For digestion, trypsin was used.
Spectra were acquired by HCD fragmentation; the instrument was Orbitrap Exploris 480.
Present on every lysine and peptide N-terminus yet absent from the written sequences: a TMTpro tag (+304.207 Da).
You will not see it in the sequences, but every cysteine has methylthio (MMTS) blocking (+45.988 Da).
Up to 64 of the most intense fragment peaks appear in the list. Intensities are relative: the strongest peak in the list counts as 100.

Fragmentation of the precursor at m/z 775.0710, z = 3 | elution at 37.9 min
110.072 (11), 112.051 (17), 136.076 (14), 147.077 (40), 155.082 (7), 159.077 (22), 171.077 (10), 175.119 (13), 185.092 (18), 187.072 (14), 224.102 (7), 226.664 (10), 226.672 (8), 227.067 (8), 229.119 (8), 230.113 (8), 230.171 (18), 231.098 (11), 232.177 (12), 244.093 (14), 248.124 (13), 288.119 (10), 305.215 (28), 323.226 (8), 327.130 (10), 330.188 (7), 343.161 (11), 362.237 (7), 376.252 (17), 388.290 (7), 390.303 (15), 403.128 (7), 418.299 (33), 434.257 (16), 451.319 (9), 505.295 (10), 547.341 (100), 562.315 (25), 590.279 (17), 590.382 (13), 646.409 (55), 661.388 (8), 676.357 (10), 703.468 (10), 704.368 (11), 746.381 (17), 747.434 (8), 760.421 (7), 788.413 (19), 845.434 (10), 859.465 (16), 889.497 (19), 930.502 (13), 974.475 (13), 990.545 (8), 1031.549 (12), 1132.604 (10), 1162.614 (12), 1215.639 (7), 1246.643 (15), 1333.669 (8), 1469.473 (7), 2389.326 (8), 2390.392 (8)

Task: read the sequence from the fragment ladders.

The precursor's neutral mass is 2322.191 Da, given m/z 775.0710 and charge 3+.

y series (read from the C-terminus; start 19.018, water plus a proton):
y1 147.077: +128.059 = Q
y2 248.124: +101.047 = T
y? 590.279: +342.155 = a gap, not read here
y? 746.381: +156.102 = R
y? 859.465: +113.084 = L/I
y? 930.502: +71.037 = A
y? 1031.549: +101.047 = T
y? 1132.604: +101.055 = T
y? 1246.643: +114.039 = a mass that would fit N, or G + G
y? 1333.669: +87.026 = S
From the last y ion up to MH+: 989.53 = a gap, not read here

From a start of one proton (1.007), the b ions read from the N-terminal end:
b1 418.299: +417.292 = L/I with the terminal +304.21
b2 547.341: +129.042 = E
b3 646.409: +99.068 = V
b5 889.497: +243.088 = a gap consistent with D + Q, or E + N, or G + W
b6 990.545: +101.048 = T

Together the steps give LEV[243.088]TS[114.039]TTALR[342.155]TQ, with each open stretch written as its mass. Read L as L or I.

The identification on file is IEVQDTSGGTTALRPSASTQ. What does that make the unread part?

QD accounts for the 243.088 gap (calc. 243.086).
GG accounts for the 114.039 gap (calc. 114.043).
PSAS accounts for the 342.155 gap (calc. 342.154).
Total: 2322.199 Da calculated, 2322.191 Da from the precursor.

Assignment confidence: 0.99
Matched peaks: y1 at 147.077 | int GT at 159.077 | int PS at 185.092 | int EV at 229.119 | y2-H2O at 230.113 | y2-NH3 at 231.098 | int QD at 244.093 | y2 at 248.124 | intact tag at 305.215 | int VQD at 343.161 | a1 at 390.303 | b1 at 418.299 | b2 at 547.341 | y6 at 590.279 | b3 at 646.409 | y7 at 746.381 | y8 at 859.465 | b5 at 889.497 | y9 at 930.502 | b6 at 990.545 | y10 at 1031.549 | y11 at 1132.604 | y13 at 1246.643 | y14 at 1333.669